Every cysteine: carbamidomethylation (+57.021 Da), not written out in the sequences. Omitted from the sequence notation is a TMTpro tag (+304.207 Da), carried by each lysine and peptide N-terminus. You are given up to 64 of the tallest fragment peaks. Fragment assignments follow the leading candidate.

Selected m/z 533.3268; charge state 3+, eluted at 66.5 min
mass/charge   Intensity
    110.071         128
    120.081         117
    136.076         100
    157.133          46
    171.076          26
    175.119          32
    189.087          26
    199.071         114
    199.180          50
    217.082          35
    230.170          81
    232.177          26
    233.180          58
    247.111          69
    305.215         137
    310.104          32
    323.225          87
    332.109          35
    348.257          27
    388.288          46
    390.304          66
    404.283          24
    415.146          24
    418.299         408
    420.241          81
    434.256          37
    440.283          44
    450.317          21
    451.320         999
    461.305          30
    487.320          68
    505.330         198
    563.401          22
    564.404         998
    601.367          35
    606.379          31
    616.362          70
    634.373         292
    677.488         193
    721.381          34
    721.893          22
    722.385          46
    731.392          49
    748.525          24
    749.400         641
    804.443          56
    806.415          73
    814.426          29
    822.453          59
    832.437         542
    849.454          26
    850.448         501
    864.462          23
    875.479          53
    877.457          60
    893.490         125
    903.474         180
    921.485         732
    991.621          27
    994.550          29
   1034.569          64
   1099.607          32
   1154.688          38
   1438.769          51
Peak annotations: 451.320 y(1) +K | 564.404 y(2) +L | 677.488 y(3) +I | 748.525 y(4) +A | 418.299 b(1) +I | 505.330 b(2) +S | 634.373 b(3) +E | 749.400 b(4) +D | 850.448 b(5) +T | 921.485 b(6) +A | 1034.569 b(7) +I | 487.320 b(2)-H2O | 616.362 b(3)-H2O | 731.392 b(4)-H2O | 832.437 b(5)-H2O | 903.474 b(6)-H2O | 390.304 a(1) | 606.379 a(3) | 822.453 a(5) | 893.490 a(6) | 189.087 internal SE-CO | 199.071 internal SE-H2O | 217.082 internal SE | 332.109 internal SED | 305.215 whole tag
Peptide candidates:
* ISEDTAILK: confident, 99%
Monoisotopic mass: 1596.9584 Da
Precursor error: +0.1 ppm
Explained intensity: 78%
Bonds covered: 8 of 8
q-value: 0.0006
Observed mass: 1596.959 Da
Residues whose order the peaks leave open: none

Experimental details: The sample was prepared from Rattus norvegicus. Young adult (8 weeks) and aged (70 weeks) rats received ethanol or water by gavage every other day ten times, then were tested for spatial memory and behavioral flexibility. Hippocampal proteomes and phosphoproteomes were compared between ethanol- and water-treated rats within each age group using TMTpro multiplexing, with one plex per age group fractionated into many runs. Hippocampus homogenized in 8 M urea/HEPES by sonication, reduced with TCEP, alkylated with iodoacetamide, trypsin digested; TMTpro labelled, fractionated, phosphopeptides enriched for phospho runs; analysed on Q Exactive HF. Sample details: material: hippocampus; time: aged (70 weeks old at start); tmt mix: ethanol gavage and water gavage rats; fraction: 2. Protease: trypsin. Tandem mass spectra were obtained on Q Exactive HF.